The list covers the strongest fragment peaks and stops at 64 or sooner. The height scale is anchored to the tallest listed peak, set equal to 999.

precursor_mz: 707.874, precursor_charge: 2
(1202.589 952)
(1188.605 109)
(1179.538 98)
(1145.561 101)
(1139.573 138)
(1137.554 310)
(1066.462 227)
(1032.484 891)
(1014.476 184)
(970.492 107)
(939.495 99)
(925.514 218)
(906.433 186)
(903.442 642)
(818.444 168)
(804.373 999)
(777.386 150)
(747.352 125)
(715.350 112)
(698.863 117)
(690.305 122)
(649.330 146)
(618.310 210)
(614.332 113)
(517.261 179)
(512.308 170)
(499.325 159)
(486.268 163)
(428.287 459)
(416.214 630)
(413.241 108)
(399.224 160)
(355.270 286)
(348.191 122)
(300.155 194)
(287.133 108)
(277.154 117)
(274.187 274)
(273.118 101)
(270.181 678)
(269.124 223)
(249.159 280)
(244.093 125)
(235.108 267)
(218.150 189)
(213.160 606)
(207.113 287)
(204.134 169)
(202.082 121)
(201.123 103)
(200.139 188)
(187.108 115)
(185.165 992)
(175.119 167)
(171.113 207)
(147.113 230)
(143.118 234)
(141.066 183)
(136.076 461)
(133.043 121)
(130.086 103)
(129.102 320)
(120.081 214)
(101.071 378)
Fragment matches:
ion	m/z
y1 +K	147.113
y2 +G	204.134
y4 +PD	416.214
y5 +T	517.261
y6 +T	618.310
y7 +E	747.352
y8 +G	804.373
y9 +V	903.442
y10 +E	1032.484
y11 +I	1145.561
y12 +G	1202.589
b2 +VL	213.160
b3 +G	270.181
b5 +IE	512.308
y1-H2O	129.102
y1-NH3	130.086
y2-NH3	187.108
y10-H2O	1014.476
y13-H2O^2+	649.330
a2	185.165
precursor-H2O^2+	698.863
LG-CO internal	143.118
LG internal	171.113
GIE internal	300.155
GIEV internal	399.224
LGIE internal	413.241
Peptide call: VLGIEVGETTPDGK
Match probability: 99%
Mods: none; Molecular formula: C61H103N15O23; Intensity explained: 57%; Residues the ladder does not order: V1-L2, P11-D12

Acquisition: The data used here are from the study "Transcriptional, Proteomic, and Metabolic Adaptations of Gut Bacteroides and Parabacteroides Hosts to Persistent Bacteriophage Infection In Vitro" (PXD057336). For digestion, trypsin was used. MS2 spectra: HCD, acquired on Orbitrap Exploris 480.